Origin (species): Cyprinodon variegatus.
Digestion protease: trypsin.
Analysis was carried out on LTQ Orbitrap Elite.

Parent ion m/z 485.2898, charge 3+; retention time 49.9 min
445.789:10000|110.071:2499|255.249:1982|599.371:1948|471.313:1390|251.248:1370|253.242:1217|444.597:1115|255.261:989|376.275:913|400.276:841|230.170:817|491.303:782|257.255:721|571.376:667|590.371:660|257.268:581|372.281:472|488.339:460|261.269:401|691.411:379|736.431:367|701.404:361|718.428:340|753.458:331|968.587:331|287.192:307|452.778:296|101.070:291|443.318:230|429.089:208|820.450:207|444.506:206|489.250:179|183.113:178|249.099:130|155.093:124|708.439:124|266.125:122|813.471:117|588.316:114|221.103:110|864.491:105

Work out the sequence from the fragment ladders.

The precursor at m/z 485.2898 with charge 3+ has a neutral mass of 1452.848 Da.

y ladder as read from the C-terminus, with water plus a proton (19.018) as the base:
y1 376.275: +357.257 = K(+229.16)
y2 491.303: +115.028 = D
y3 590.371: +99.068 = V
y4 718.428: +128.057 = Q
Subtract the last y ion from the whole peptide (MH+): 735.43 = a gap of unknown composition

b series | from N-terminus | start H+ (1.007):
b1 287.192: +286.185 = G with the terminal +229.16
b2 400.276: +113.084 = L/I
b3 471.313: +71.037 = A
b4 599.371: +128.058 = Q
b5 736.431: +137.060 = H
b6 864.491: +128.060 = Q
Step from the last b ion to MH+ less water: 571.35 = a gap of unknown composition

So the match is (tmt)-GIAQHQVDK(tmt), and its mass works out to 1452.845 Da. The masses do not tell L from I, so that choice is not read from the ladders.

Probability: 99%
Matched peaks: 376.275 y1 | 491.303 y2 | 590.371 y3 | 718.428 y4 | 287.192 b1 | 400.276 b2 | 471.313 b3 | 599.371 b4 | 736.431 b5 | 864.491 b6 | 701.404 y4-NH3 | 372.281 a2 | 443.318 a3 | 571.376 a4 | 708.439 a5 | 101.070 Q immonium | 110.071 H immonium | 230.170 intact tag